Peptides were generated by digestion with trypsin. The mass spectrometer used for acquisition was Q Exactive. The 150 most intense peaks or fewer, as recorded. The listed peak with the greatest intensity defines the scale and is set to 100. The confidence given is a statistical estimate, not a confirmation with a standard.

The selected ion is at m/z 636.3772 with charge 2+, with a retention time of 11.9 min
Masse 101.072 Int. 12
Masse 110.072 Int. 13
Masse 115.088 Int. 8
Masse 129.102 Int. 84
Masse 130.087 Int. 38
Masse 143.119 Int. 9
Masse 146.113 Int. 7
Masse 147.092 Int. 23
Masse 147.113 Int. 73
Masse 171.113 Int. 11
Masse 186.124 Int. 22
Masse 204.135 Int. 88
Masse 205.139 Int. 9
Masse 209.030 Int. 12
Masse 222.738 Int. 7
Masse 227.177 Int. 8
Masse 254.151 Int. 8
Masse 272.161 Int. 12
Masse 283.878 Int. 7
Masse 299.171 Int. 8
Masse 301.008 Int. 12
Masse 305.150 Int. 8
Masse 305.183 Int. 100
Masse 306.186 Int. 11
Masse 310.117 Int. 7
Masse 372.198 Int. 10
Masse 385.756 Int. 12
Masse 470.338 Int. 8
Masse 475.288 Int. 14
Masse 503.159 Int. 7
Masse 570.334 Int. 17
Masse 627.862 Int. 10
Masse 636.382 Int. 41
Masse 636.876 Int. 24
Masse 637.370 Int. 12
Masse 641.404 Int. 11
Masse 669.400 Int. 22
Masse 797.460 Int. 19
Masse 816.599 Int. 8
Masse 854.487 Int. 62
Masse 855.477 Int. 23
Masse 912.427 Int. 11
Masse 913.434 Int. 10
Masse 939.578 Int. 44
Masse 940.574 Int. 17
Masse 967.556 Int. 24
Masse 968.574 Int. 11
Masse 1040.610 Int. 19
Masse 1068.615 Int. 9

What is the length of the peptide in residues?
It contains 12 residues.

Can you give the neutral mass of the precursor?
Result 1270.740 Da; calc: (m/z − 1.00728) × 2.

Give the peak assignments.
147.11: y1+, 204.14: y2+, 305.18: y3+, 475.29: y5+, 372.20: b3+, 570.33: b5+, 669.40: b6+, 797.46: b7+, 854.49: b8+, 967.56: b9+, 1068.62: b10+, 129.10: y1-H2O+, 130.09: y1-NH3+, 186.12: y2-H2O+, 939.58: a9+, 627.86: precursor-NH3++, 143.12: int. GI-CO, 171.11: int. GI, 254.15: int. GIT-H2O, 272.16: int. GIT, 299.17: int. QGI, 101.07: imm. Q, 205.14: y2+ iso1, 306.19: y3+ iso1, 940.57: a9+ iso1

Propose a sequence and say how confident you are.
NTRVVVQGITGK
Chance of being right: 99%

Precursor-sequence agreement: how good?
Taking 636.3751 as the calculated m/z, the error equals +3.2 ppm.

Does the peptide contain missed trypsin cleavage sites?
Total missed: 1 (after R3).

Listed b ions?
b3, b5, b6, b7, b8, b9 and b10.